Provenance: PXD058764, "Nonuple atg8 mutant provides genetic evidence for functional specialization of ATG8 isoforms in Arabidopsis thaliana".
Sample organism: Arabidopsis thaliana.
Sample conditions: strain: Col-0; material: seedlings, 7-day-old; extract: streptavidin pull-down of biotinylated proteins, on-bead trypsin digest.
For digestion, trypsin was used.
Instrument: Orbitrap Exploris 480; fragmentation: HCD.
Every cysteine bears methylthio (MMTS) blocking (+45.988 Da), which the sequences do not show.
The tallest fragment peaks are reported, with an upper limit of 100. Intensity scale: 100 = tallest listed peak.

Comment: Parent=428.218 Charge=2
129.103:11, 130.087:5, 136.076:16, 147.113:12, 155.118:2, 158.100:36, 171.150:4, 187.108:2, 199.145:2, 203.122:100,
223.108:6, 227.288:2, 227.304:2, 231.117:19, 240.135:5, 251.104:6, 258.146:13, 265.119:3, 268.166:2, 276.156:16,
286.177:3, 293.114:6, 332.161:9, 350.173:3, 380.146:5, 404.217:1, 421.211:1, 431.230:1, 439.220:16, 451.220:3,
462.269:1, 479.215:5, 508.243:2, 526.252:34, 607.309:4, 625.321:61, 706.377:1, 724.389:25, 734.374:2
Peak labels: y1-H2O = 129.103; y1-NH3 = 130.087; imm(Y) = 136.076; y1 = 147.113; int VV-CO = 171.150; int VS = 187.108; int VV = 199.145; a2 = 203.122; int SY-CO = 223.108; b2 = 231.117; int SY = 251.104; y2-H2O = 258.146; int YE-CO = 265.119; int VVS-H2O = 268.166; y2 = 276.156; int VVS = 286.177; int YE = 293.114; int VSY-H2O = 332.161; int VSY = 350.173; int SYE = 380.146; y3-H2O = 421.211; y3 = 439.220; int VSYE = 479.215; y4-H2O = 508.243; y4 = 526.252; y5-H2O = 607.309; y5 = 625.321; y6-H2O = 706.377; y6 = 724.389
Possible peptides:
1. MVVSYEK - 0.99
Modified residues: none; Chemical formula: C38H62N8O12S; Monoisotopic mass: 854.4208 Da; Intensity explained: 87%; Backbone bonds with an ion: 6 of 6; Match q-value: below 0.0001